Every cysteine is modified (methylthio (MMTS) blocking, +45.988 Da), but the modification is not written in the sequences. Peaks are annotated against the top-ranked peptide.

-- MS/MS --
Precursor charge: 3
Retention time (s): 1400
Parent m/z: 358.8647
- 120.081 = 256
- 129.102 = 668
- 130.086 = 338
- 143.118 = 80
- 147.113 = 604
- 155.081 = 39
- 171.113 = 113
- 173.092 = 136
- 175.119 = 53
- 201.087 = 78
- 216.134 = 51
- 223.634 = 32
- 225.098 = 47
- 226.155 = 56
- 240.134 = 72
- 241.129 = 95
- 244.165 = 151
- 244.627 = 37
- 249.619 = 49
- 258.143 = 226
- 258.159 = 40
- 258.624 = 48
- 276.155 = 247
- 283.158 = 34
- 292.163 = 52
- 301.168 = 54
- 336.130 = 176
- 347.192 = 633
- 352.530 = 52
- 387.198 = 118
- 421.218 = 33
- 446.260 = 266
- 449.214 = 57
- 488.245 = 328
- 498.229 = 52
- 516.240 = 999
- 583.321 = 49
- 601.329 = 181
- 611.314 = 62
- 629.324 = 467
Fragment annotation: {"147.113": "y1", "276.155": "y2", "347.192": "y3", "446.260": "y4", "223.634": "y4++", "258.159": "b2", "387.198": "b3", "516.240": "b4", "258.624": "b4++", "629.324": "b5", "129.102": "y1-H2O", "130.086": "y1-NH3", "258.143": "y2-H2O", "241.129": "b2-NH3", "498.229": "b4-H2O", "249.619": "b4-H2O++", "611.314": "b5-H2O", "488.245": "a4", "601.329": "a5", "143.118": "VA-CO internal", "171.113": "VA internal", "173.092": "AE-CO internal", "201.087": "AE internal"}
Best candidate: TREELVAEK [99%]
Mods: none | Theoretical neutral mass: 1073.5717 Da | Backbone bonds with an ion: 7 of 8

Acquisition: organism=Marchantia polymorpha. Enzyme: trypsin. Spectra were acquired by HCD fragmentation; the instrument was Orbitrap Exploris 480.